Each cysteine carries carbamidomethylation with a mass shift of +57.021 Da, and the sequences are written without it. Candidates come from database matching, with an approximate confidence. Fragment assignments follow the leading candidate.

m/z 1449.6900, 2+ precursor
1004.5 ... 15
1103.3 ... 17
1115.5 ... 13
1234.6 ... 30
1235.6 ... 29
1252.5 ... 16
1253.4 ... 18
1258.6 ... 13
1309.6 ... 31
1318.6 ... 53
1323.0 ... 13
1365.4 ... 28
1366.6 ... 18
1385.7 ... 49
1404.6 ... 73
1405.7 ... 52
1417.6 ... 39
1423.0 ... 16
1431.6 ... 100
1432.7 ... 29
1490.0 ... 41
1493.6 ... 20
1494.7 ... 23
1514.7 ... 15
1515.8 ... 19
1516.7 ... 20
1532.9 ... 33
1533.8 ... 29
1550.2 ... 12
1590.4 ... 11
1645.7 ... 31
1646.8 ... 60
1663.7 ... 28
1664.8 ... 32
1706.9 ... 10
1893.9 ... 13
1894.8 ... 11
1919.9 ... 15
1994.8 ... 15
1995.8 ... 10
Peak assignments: y10 1004.5; y12 1234.6; y14 1404.6; y16 1646.8; y18 1919.9; y24++ 1318.6; b10 1252.5; b11 1365.4; b12 1494.7; b14 1664.8; b16 1894.8; y11-H2O 1115.5; y15-H2O 1515.8; y15-NH3 1516.7; y12 13C 1235.6; y14 13C 1405.7
Assignment: FDPTQFQDCIIQ[+0.9840]GLTETGTDLEAVAK
Estimated confidence: less likely
Runners-up: FDPTQFQ[+0.9840]DCIIQGLTETGTDLEAVAK, less likely; FDPTQ[+0.9840]FQDCIIQGLTETGTDLEAVAK, less likely
Observed mass: 2897.365 Da

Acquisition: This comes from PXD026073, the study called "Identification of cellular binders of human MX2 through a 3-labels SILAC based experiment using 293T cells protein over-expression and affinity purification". Biological source: Homo sapiens. Sample details: strain: 293T; material: cell lysate; extract: streptavidin affinity purification. Protein digestion was performed with trypsin. MS used: LTQ Orbitrap Velos. Fragment masses are of low resolution, good to about 0.5 m/z.